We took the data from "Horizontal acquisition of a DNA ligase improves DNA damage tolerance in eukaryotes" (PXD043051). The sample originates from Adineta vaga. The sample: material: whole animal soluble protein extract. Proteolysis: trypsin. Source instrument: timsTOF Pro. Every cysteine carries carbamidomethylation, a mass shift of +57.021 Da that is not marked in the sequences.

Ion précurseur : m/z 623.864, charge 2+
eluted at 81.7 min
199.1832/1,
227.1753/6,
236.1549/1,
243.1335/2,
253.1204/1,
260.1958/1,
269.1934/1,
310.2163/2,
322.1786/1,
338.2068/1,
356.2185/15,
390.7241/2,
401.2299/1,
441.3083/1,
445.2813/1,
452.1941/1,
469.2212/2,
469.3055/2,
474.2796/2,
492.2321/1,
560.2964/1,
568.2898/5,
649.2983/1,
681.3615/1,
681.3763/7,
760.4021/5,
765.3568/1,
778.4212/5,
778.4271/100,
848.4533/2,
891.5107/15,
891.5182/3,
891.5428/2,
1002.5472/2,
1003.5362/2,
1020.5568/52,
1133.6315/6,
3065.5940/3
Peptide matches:
* LIELPLVYMR [0.99]
Mods: none | Bonds covered: 7 of 9 | Measured neutral mass: 1245.713 Da
Peaks accounted for:
199.1832/1 [a2+],
227.1753/6 [b2+],
236.1549/1 [none],
243.1335/2 [internal IE],
253.1204/1 [none],
260.1958/1 [none],
269.1934/1 [none],
310.2163/2 [none],
322.1786/1 [none],
338.2068/1 [b3-H2O+],
356.2185/15 [b3+],
390.7241/2 [none],
401.2299/1 [none],
441.3083/1 [a4+],
445.2813/1 [none],
452.1941/1 [y3-NH3+],
469.2212/2 [y3+],
469.3055/2 [b4+],
474.2796/2 [none],
492.2321/1 [none],
560.2964/1 [none],
568.2898/5 [y4+],
649.2983/1 [none],
681.3615/1 [none],
681.3763/7 [y5+],
760.4021/5 [none],
765.3568/1 [none],
778.4212/5 [none],
778.4271/100 [y6+],
848.4533/2 [none],
891.5107/15 [y7+],
891.5182/3 [none],
891.5428/2 [none],
1002.5472/2 [y8-H2O+],
1003.5362/2 [y8-NH3+],
1020.5568/52 [y8+],
1133.6315/6 [y9+],
3065.5940/3 [none]